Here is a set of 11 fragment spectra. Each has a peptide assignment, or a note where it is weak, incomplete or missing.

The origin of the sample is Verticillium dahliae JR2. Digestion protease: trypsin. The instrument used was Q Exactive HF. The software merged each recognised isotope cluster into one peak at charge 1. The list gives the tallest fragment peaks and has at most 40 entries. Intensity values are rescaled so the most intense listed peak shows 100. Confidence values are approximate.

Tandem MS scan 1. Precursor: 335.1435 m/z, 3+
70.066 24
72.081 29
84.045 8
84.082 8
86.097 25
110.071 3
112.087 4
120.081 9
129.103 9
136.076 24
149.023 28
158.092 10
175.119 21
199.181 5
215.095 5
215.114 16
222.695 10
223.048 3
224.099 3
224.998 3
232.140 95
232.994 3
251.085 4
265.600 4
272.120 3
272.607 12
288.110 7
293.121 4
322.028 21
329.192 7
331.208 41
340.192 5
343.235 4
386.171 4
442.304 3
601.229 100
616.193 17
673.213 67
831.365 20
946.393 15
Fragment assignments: {"72.081": "immonium V", "86.097": "immonium L/I", "112.087": "immonium R-NH3", "136.076": "immonium Y", "158.092": "y_1-NH3", "175.119": "y_1", "215.114": "y_2-NH3", "232.140": "y_2", "331.208": "y_3", "673.213": "b_6", "831.365": "y_7", "946.393": "y_8"}
Top hit: GDYAIDVGR with a calcium ion in place of two protons (+37.947 Da) (unlocalised)
ID confidence: probable, 90%
Precursor neutral mass: 1002.409 Da

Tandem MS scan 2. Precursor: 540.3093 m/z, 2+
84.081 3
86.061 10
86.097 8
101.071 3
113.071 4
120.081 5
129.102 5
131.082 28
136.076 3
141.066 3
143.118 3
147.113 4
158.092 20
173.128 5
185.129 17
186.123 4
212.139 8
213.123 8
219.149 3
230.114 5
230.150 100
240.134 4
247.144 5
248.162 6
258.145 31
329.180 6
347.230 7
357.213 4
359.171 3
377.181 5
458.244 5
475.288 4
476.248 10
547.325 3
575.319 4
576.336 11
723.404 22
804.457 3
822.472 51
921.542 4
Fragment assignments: {"84.081": "immonium K-NH3", "101.071": "immonium Q", "120.081": "immonium F", "129.102": "y_1-H2O", "131.082": "a_1", "147.113": "y_1", "219.149": "int VF-CO", "230.114": "int TQ", "230.150": "a_2", "240.134": "b_2-H2O", "247.144": "int VF", "248.162": "y_2", "258.145": "b_2", "329.180": "int TQV", "347.230": "y_3", "357.213": "b_3", "359.171": "int FTQ-H2O", "377.181": "int FTQ", "475.288": "y_4", "476.248": "int VFTQ", "576.336": "y_5", "723.404": "y_6", "804.457": "y_7-H2O", "822.472": "y_7", "921.542": "y_8"}
Top hit: [Carbamidomethyl]-TVVFTQVTK
ID confidence: favoured, 80%
Precursor neutral mass: 1078.604 Da

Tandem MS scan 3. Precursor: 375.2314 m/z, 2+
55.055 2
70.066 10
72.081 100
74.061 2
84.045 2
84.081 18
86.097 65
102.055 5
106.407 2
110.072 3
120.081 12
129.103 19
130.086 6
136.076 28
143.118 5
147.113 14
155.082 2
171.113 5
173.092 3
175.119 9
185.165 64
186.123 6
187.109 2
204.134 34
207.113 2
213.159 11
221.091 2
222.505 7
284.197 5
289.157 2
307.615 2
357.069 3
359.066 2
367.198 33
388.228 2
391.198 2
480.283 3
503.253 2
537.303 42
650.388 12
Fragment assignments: {"72.081": "immonium V", "84.081": "immonium K-NH3", "86.097": "immonium L/I", "129.103": "y_1-H2O", "130.086": "y_1-NH3", "136.076": "immonium Y", "143.118": "int LG-CO", "147.113": "y_1", "171.113": "int LG", "185.165": "a_2", "186.123": "y_2-H2O", "187.109": "y_2-NH3", "204.134": "y_2", "213.159": "b_2", "221.091": "int YG", "284.197": "int LGL", "367.198": "y_3", "391.198": "int GLYG", "480.283": "y_4", "537.303": "y_5", "650.388": "y_6"}
Top hit: VLGLYGK
ID confidence: secure, 99%
Mods: none | Molecular formula: C36H60N8O9 | Theoretical neutral mass: 748.4483 Da | Precursor mass error: -0.1 ppm | Precursor neutral mass: 748.448 Da | Order not shown by the fragments: none

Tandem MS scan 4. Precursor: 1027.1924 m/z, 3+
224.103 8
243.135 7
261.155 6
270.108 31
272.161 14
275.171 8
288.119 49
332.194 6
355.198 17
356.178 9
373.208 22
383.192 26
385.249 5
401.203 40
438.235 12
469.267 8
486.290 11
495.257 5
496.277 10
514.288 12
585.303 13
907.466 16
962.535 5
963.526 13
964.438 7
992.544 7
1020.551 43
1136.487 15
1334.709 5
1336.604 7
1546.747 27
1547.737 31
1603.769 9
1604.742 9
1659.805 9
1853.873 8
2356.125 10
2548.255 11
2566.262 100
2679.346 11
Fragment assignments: {"270.108": "b_3-H2O", "272.161": "int SAL", "275.171": "y_3", "288.119": "b_3", "373.208": "a_4", "383.192": "b_4-H2O", "401.203": "b_4", "438.235": "y_4", "486.290": "a_5", "496.277": "b_5-H2O", "514.288": "b_5", "585.303": "y_5", "963.526": "b_18-H2O++", "964.438": "y_8", "992.544": "b_19-NH3++", "1136.487": "y_10", "1336.604": "y_12", "1546.747": "y_14", "1547.737": "y_14 13C", "1659.805": "y_15", "2356.125": "y_21", "2548.255": "y_23-H2O", "2566.262": "y_23", "2679.346": "y_24"}
Top hit: ESALLPLSSVQTH[Carbamidomethyl]LPLSIGDYTDFYAGK
ID confidence: outside chance, 35%
Precursor neutral mass: 3078.555 Da

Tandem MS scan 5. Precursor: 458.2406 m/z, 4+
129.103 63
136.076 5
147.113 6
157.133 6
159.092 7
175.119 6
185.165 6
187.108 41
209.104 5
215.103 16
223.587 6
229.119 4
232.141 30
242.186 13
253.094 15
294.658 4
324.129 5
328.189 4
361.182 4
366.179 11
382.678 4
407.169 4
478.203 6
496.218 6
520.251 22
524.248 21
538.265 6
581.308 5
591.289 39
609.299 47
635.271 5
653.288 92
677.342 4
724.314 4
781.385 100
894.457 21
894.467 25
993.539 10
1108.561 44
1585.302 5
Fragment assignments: {"136.076": "immonium Y", "175.119": "y_1", "187.108": "int DV-CO", "209.104": "int HA", "215.103": "int DV", "229.119": "b_2", "232.141": "y_2", "242.186": "int LK", "253.094": "int DH", "324.129": "int DHA", "328.189": "int LDV", "361.182": "y_3", "366.179": "b_3", "382.678": "y_6-NH3++", "520.251": "b_5-H2O", "524.248": "y_4", "538.265": "b_5", "581.308": "a_6", "591.289": "b_6-H2O", "609.299": "b_6", "635.271": "y_5-H2O", "653.288": "y_5", "781.385": "y_6", "894.467": "y_7", "993.539": "y_8", "1108.561": "y_9"}
Top hit: LDHATALDVLKEYEGR
ID confidence: secure, 99%
Mods: none | Molecular formula: C80H128N22O27 | Theoretical neutral mass: 1828.9319 Da | Precursor mass error: +0.7 ppm | From protein: Inosine-5'-monophosphate dehydrogenase (BJF96_g4353, A0A444S9X2) | Precursor neutral mass: 1828.933 Da | Order not shown by the fragments: L1-D2, A4-T5

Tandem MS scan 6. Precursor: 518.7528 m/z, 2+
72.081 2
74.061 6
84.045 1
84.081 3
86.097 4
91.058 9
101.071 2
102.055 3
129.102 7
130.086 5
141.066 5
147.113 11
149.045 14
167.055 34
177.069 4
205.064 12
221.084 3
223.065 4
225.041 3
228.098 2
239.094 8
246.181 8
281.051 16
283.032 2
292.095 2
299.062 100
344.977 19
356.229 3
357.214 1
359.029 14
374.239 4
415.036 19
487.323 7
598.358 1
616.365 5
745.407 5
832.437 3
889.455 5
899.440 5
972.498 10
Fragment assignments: {"72.081": "immonium V", "84.045": "immonium E-H2O", "84.081": "immonium K-NH3", "86.097": "immonium L/I", "101.071": "immonium Q", "102.055": "immonium E", "129.102": "y_1-H2O", "130.086": "y_1-NH3", "141.066": "b_2-CH4SO", "147.113": "y_1", "177.069": "a_2", "205.064": "b_2", "228.098": "b_3-CH4SO", "246.181": "y_2", "292.095": "b_3", "356.229": "y_3-H2O", "357.214": "y_3-NH3", "374.239": "y_3", "487.323": "y_4", "598.358": "y_5-H2O", "616.365": "y_5", "745.407": "y_6", "832.437": "y_7", "889.455": "y_8"}
Top hit: M[Oxidation]GSEELQVK
ID confidence: secure, 99%
Mods: oxidation on M1 | Molecular formula: C42H73N11O17S | Theoretical neutral mass: 1035.4907 Da | Precursor mass error: +0.4 ppm | Precursor neutral mass: 1035.491 Da | Order not shown by the fragments: none

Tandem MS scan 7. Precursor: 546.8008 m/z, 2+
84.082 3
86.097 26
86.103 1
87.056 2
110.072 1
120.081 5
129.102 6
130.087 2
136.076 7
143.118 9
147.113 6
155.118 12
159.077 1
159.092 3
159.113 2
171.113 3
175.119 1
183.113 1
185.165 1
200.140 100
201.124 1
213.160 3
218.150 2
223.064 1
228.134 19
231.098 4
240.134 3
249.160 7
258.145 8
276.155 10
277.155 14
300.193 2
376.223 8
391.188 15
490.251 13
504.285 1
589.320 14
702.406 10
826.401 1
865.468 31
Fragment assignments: {"84.082": "immonium K-NH3", "86.097": "immonium L/I", "87.056": "a_1", "129.102": "y_1-H2O", "130.087": "y_1-NH3", "136.076": "immonium Y", "147.113": "y_1", "185.165": "int LV-CO", "200.140": "a_2", "213.160": "int LV", "228.134": "b_2", "249.160": "int IY-CO", "258.145": "y_2-H2O", "276.155": "y_2", "277.155": "int IY", "376.223": "int YLV", "490.251": "y_4", "504.285": "b_4", "589.320": "y_5", "865.468": "y_7"}
Top hit: [Carbamidomethyl]-GIYLVVDEK
ID confidence: favoured, 70%
Precursor neutral mass: 1091.587 Da

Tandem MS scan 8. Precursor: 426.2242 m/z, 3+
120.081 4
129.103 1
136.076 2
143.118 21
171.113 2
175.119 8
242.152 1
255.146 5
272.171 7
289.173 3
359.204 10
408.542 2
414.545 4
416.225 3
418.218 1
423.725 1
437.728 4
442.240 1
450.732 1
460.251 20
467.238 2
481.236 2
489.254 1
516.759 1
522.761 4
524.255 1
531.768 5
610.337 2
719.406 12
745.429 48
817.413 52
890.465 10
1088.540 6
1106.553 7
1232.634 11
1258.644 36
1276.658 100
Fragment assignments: {"143.118": "a_2", "171.113": "b_2", "175.119": "y_1", "242.152": "b_3", "255.146": "y_2-NH3", "272.171": "y_2", "359.204": "y_3", "442.240": "y_4-H2O", "460.251": "y_4", "817.413": "b_8", "1088.540": "y_10-H2O", "1106.553": "y_10", "1276.658": "parent"}
Top hit: GIAVLLPDTSPR with a calcium ion in place of two protons (+37.947 Da); the site is not settled
ID confidence: probable, 90%
Precursor neutral mass: 1275.651 Da

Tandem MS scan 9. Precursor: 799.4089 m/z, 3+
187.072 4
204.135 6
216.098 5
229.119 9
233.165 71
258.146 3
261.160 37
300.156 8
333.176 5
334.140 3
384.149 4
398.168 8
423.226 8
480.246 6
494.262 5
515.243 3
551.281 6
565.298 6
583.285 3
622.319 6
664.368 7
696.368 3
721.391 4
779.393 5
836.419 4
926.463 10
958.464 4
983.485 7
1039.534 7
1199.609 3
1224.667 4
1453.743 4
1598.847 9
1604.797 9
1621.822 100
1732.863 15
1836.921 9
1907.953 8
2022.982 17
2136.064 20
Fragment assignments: no assignments
Top hit: no confident match
Precursor neutral mass: 2395.205 Da

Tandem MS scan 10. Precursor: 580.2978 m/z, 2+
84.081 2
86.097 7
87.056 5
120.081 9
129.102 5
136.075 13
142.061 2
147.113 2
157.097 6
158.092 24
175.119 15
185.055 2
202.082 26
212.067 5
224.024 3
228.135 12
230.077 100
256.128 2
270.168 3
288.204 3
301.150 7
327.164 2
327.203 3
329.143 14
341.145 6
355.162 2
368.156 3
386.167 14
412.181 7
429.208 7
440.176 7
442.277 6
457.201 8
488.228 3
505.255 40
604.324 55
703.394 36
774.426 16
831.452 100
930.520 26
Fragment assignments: {"86.097": "immonium L/I", "87.056": "a_1", "129.102": "int VG-CO", "157.097": "int VG", "158.092": "y_1-NH3", "175.119": "y_1", "202.082": "a_2", "212.067": "b_2-H2O", "228.135": "int VGA", "230.077": "b_2", "288.204": "y_2", "301.150": "a_3", "327.203": "int VGAV", "329.143": "b_3", "368.156": "b_4-H2O", "386.167": "b_4", "429.208": "a_5", "457.201": "b_5", "488.228": "y_4-NH3", "505.255": "y_4", "604.324": "y_5", "703.394": "y_6", "774.426": "y_7", "831.452": "y_8", "930.520": "y_9"}
Top hit: [Carbamidomethyl]-GDVGAVVGC[Carbamidomethyl]IR
ID confidence: favoured, 65%
Competing matches: GD[Carbamidomethyl]VGAVVGC[Carbamidomethyl]IR [outside chance, 5%]
The site of the modification is ambiguous.
Precursor neutral mass: 1158.581 Da

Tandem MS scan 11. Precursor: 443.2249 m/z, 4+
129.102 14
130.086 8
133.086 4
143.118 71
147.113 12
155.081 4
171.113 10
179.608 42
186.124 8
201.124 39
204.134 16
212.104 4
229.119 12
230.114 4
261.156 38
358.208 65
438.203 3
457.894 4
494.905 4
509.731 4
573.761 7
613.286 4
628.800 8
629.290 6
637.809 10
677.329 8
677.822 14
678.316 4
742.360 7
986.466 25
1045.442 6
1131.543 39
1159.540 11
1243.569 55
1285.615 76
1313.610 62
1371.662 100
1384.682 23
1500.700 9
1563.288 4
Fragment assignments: no assignments
Top hit: no peptide assigned
Precursor neutral mass: 1768.870 Da